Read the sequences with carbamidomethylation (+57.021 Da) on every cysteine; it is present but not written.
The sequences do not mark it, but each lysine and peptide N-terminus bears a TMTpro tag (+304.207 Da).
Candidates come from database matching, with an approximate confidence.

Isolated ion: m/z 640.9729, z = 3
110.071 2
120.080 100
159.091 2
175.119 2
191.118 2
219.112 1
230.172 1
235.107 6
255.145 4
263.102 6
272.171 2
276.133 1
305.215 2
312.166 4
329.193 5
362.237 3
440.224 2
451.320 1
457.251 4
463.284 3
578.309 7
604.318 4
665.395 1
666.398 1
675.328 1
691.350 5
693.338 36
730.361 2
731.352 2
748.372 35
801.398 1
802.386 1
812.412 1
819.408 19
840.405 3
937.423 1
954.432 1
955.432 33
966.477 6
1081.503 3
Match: GTDDFDFAGSFQGPR
P(correct): 0.99
PTMs: only the fixed ones
Molecular formula: C79[13C]7H122N20[15N]2O28
Precursor mass error: -0.3 ppm
Share of listed intensity explained: 97%
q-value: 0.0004
Peak annotations:
110.071 2 ?
120.080 100 F immonium
159.091 2 ?
175.119 2 y(1)
191.118 2 internal FA-CO
219.112 1 internal FA
230.172 1 ?
235.107 6 internal SF
255.145 4 y(2)-NH3
263.102 6 internal DF
272.171 2 y(2)
276.133 1 internal FQ
305.215 2 whole tag
312.166 4 y(3)-NH3
329.193 5 y(3)
362.237 3 b(1)
440.224 2 y(4)-NH3
451.320 1 ?
457.251 4 y(4)
463.284 3 b(2)
578.309 7 b(3)
604.318 4 y(5)
665.395 1 ?
666.398 1 ?
675.328 1 b(4)-H2O
691.350 5 y(6)
693.338 36 b(4)
730.361 2 y(7)-H2O
731.352 2 y(7)-NH3
748.372 35 y(7)
801.398 1 y(8)-H2O
802.386 1 y(8)-NH3
812.412 1 a(5)
819.408 19 y(8)
840.405 3 b(5)
937.423 1 b(6)-H2O
954.432 1 ?
955.432 33 b(6)
966.477 6 y(9)
1081.503 3 y(10)

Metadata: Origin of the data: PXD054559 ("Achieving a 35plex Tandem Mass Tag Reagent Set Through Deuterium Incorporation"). Source species: Homo sapiens. The sample: material: cells. The peptides come from proteins digested with trypsin. Frag. method: HCD.